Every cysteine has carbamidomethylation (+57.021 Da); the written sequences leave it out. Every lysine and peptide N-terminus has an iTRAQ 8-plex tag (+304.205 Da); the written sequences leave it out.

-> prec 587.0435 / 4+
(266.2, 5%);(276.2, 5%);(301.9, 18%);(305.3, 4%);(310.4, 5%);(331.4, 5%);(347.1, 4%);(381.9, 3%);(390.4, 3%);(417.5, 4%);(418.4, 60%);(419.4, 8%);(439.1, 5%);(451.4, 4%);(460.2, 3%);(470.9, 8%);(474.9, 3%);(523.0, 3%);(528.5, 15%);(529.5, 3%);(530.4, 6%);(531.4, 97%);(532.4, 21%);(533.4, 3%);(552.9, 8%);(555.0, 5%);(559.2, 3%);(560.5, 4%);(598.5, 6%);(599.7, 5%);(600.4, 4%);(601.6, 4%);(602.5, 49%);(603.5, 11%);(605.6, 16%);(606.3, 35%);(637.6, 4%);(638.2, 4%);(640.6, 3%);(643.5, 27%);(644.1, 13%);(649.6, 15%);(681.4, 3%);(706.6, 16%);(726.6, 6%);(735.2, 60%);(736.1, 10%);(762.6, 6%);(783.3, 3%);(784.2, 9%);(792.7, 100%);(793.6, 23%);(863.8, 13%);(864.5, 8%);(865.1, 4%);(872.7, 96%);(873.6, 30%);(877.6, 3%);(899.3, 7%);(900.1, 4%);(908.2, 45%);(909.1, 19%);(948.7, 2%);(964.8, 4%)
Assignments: y2 +RR at 331.4, y7++ at 470.9, y8++ +D at 528.5, y10++ +EI at 649.6, y11++ +N at 706.6, y12++ +G at 735.2, y13++ +D at 792.7, y14++ +C at 872.7, y15++ +A at 908.2, y16+++ +L at 643.5, b1 +L at 418.4, b2 +L at 531.4, b3 +A at 602.5, b3++ at 301.9, b4 +C at 762.6, b5 +D at 877.6, b1 isotope at 419.4, b2 isotope at 532.4, b3 isotope at 603.5
Proposed peptide: LLACDGNEIDTM(+15.99)FVDRR 99%
Elemental formula: C91[13C]7H161N28[15N]O33S2
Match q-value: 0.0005

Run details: The sample analysed here came from Rattus rattus. Sample conditions: material: INS-1E insulinoma cells; strain: INS-1E. The digest was prepared with trypsin. Spectra from LTQ Orbitrap Velos, fragmentation method CID. Fragment masses are of low resolution, good to about 0.5 m/z.